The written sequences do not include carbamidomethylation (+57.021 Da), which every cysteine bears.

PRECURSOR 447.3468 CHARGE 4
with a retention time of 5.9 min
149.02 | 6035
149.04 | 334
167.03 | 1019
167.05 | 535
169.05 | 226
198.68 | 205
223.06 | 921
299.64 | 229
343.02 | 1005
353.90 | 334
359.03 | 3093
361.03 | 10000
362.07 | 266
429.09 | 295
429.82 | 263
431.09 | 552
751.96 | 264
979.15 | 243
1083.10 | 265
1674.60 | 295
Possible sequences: no peptide assigned
Precursor neutral mass: 1785.358 Da

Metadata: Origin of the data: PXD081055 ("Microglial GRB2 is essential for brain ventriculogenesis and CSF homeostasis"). The biological source of the sample is Mus musculus. For digestion, trypsin was used. Setup: Q Exactive Plus, HCD.